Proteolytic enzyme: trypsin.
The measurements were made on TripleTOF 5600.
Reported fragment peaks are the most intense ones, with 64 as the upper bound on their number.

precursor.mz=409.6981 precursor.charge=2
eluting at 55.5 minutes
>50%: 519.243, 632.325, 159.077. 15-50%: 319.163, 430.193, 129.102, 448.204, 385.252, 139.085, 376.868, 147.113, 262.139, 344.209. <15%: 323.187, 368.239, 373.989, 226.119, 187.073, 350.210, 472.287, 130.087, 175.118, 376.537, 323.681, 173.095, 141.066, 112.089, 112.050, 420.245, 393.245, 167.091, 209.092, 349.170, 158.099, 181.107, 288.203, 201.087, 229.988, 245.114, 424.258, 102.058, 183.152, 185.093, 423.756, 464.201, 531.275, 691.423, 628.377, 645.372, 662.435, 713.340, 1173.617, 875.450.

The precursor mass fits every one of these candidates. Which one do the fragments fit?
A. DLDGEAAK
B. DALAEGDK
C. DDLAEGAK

The answer is B.

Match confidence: 99%
Explained peaks: y1 (147.113); y2 (262.139); y3 (319.163); y4 (448.204); y5 (519.243); y6 (632.325); b2 (187.073); y1-18 (129.102); y1-17 (130.087); y2-17 (245.114); y4-18 (430.193); a2 (159.077); internal AE (201.087)